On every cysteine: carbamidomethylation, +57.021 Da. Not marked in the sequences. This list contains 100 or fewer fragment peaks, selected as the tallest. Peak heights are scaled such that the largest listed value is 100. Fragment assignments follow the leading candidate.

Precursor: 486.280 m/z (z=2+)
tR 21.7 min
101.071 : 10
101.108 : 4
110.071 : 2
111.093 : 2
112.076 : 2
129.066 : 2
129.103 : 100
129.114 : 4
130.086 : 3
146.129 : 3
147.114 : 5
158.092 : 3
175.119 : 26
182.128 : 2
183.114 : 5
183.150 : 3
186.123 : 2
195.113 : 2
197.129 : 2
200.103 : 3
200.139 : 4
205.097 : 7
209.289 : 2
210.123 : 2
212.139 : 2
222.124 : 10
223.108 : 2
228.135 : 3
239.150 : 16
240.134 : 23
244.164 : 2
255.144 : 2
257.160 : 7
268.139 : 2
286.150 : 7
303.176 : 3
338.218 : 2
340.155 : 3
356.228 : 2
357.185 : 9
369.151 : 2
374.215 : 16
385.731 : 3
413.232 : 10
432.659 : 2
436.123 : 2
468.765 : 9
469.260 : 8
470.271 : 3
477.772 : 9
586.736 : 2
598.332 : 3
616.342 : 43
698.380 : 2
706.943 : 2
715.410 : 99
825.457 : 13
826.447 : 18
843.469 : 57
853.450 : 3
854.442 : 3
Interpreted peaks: y1 147.114, y2 244.164, y7 715.410, y8 843.469, b2 257.160, b8 825.457, b8^2 413.232, y1-H2O 129.103, y1-NH3 130.086, y7-NH3 698.380, y8-NH3 826.447, b2-H2O 239.150, b2-NH3 240.134, a1 101.108, precursor-NH3^2 477.772, imm. Q 101.071
Leading candidate: KQSSPISPK
Estimated confidence: 0.85
PTMs: none
Matched intensity: 63%
Bonds covered: 4 of 8
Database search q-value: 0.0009
Neutral mass: 970.545 Da
Stretches of unproven order: S3-S7

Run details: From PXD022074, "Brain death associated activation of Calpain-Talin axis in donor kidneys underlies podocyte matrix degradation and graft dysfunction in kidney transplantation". organism=Homo sapiens. The study asks whether proteolytic degradation of podocyte cytoskeletal proteins in kidneys donated after brain death relates to post-transplant graft dysfunction. Pooled donor kidney biopsies from suboptimal and good outcome groups were separated by SDS-PAGE, and gel lanes were cut into slices for protein topography and migration analysis (PROTOMAP). Each pool was run in two aliquot lanes. Biopsies homogenised in RIPA with inhibitors; pools of five per outcome separated by SDS-PAGE, lanes cut into horizontal slices, in-gel reduction, alkylation and trypsin digestion; nano-UHPLC-MS/MS on Q Exactive HF, label-free. Sample details: run type: fraction series; material: kidney cortex biopsy, pooled; fraction: gel slice 12. Peptides were generated by digestion with trypsin. The instrument in this experiment was Q Exactive HF.